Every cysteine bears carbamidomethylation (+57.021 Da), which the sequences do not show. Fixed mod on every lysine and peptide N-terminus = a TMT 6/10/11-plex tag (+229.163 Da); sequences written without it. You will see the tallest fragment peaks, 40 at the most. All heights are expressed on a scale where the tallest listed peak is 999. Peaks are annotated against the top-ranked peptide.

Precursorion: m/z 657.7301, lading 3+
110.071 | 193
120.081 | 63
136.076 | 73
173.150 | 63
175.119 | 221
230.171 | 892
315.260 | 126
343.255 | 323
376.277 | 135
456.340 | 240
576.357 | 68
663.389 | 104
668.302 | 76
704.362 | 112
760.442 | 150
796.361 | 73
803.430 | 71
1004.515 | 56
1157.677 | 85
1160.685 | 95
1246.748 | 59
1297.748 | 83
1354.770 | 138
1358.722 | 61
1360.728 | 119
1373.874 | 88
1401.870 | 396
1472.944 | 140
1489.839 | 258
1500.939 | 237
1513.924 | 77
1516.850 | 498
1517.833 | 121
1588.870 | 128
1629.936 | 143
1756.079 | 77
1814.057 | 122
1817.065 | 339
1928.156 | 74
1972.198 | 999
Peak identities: 175.119 y1, 1004.515 y10, 343.255 b1, 456.340 b2, 315.260 a1, 230.171 whole tag
Call: LLPGKGTTGTQLNGR
Est. probability: 90%
Modifications: only the fixed ones | Formula: C80[13C]8H153N23[15N]2O25 | Precursor error: +0.3 ppm | Intensity explained: 25% | Protein: Protein LSM14 homolog B (LSM14B, Q9BX40) | Location: 174-188 | Protein's organism: Homo sapiens | Stretches of unproven order: P3-K5, G6-G14

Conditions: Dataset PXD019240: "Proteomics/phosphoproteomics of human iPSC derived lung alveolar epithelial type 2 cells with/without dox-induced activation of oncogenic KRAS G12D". The specimen is from Homo sapiens. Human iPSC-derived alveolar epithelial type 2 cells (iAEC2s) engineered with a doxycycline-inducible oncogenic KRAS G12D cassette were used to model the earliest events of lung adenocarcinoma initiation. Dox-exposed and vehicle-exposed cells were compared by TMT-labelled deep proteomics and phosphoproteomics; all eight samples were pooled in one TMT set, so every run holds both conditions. The sample: strain: iPSC line with NKX2-1 GFP and SFTPC tdTomato reporters; material: iPSC-derived alveolar epithelial type 2 cells; genotype: doxycycline-inducible KRAS G12D in AAVS1; extract: whole proteome; tmt mix: doxycycline vs vehicle. Proteins were proteolysed with trypsin. The instrument used was Q Exactive HF-X. Fragments with a clear isotope pattern were recalculated as singly charged ions.